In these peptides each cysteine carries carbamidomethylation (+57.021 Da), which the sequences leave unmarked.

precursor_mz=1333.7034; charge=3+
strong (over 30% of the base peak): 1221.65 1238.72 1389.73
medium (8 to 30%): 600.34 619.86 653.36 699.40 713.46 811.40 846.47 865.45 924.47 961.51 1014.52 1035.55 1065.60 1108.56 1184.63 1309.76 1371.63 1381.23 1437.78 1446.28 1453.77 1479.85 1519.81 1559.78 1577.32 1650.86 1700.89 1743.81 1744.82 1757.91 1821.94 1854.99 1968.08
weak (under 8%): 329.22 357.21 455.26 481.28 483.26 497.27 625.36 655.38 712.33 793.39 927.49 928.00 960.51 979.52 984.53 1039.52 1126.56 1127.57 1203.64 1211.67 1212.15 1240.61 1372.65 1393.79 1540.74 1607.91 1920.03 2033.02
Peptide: SVGIKDVFDFIPGSDQLNVISCQGLAPSQGRPGLSLVK
Certainty: 0.90
Chemical formula: C177H288N48O55S; Theoretical neutral mass: 3998.0935 Da; Precursor error: -1.3 ppm; Share of listed intensity explained: 65%; Protein's organism: Homo sapiens; Observed mass: 3998.088 Da; Order not fixed by the main ion series: S1-I4, P12-D15, Q16-V19, S21-C22, G24-L25, P27-R31, P32-K38
Peak annotations: a4 at 329.22; b4 at 357.21; int(QLNV) at 455.26; b6 at 600.34; y12 2+ at 619.86; y13 2+ at 655.38; b7 at 699.40; y7 at 713.46; b8 at 846.47; y18 2+ at 928.00; b9 at 961.51; y19 2+ at 984.53; b10 at 1108.56; b11-H2O at 1203.64; y23 2+ at 1211.67; b11 at 1221.65; y12 at 1238.72; y13 at 1309.76; y27-NH3 2+ at 1381.23; y27 2+ at 1389.73; y28-NH3 2+ at 1437.78; y28 2+ at 1446.28; y15 at 1479.85; y29 2+ at 1519.81; b15-H2O at 1559.78; y30 2+ at 1577.32; y16 at 1607.91; y31 2+ at 1650.86; y33 2+ at 1757.91; y34 2+ at 1821.94; y18 at 1854.99; y19 at 1968.08

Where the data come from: The sample was obtained from Homo sapiens. Recorded for this sample: material: lung tissue; clinical group: lung adenocarcinoma tumor; method: nanoLC-MS/MS, Q Exactive Plus, data-dependent, label-free. Tandem mass spectra were obtained by HCD.